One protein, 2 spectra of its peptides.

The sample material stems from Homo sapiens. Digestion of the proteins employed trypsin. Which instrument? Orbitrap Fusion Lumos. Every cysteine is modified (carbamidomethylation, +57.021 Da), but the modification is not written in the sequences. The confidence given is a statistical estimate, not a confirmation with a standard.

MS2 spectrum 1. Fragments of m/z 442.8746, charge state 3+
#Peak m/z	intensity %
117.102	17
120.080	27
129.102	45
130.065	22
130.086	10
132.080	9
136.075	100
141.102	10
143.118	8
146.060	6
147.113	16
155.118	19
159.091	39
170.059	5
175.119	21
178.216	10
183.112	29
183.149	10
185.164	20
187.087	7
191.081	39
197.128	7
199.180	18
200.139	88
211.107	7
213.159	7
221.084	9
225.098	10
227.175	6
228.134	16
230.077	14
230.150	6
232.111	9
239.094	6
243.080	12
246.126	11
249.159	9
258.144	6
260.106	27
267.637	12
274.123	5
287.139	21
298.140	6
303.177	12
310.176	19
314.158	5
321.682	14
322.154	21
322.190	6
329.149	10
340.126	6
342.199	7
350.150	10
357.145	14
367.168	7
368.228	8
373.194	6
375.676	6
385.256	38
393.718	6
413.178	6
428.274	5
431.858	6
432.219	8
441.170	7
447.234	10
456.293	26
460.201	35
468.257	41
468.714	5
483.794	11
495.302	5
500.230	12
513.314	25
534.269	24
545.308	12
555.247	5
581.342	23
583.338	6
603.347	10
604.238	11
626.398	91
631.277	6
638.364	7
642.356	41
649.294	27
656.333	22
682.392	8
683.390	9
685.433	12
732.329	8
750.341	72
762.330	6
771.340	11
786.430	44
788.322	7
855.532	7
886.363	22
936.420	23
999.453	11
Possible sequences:
1. NLYWTDSHYK [secure]
Matched peaks:
* 147.113 = y1
* 310.176 = y2
* 447.234 = y3
* 534.269 = y4
* 267.637 = y4²⁺
* 649.294 = y5
* 750.341 = y6
* 375.676 = y6²⁺
* 936.420 = y7
* 468.714 = y7²⁺
* 367.168 = y8³⁺
* 228.134 = b2
* 129.102 = y1-H2O
* 130.086 = y1-NH3
* 631.277 = y5-H2O
* 732.329 = y6-H2O
* 460.201 = y7-NH3²⁺
* 211.107 = b2-NH3
* 200.139 = a2
* 340.126 = internal-DSH
* 441.170 = internal-TDSH
* 136.075 = Y immonium
* 159.091 = W immonium

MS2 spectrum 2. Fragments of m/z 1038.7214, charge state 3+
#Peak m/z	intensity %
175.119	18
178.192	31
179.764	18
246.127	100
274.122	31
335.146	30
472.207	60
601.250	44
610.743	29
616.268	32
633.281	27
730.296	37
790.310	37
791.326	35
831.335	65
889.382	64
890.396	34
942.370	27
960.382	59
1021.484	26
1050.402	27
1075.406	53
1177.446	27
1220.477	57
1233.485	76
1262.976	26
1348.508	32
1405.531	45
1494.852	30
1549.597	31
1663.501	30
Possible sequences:
1. CIYSHEVCNGVDDCGDGTDETEEHCR [secure]
Matched peaks:
* 175.119 = y1
* 335.146 = y2
* 472.207 = y3
* 601.250 = y4
* 730.296 = y5
* 831.335 = y6
* 960.382 = y7
* 1075.406 = y8
* 1233.485 = y10
* 1348.508 = y11
* 1405.531 = y12
* 274.122 = b2
* 790.310 = b6
* 889.382 = b7
* 1220.477 = b10
* 610.743 = b10²⁺
* 1549.597 = b13
* 942.370 = y7-H2O
* 246.127 = a2

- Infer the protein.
  Low-density lipoprotein receptor-related protein 2 (LRP2, P98164).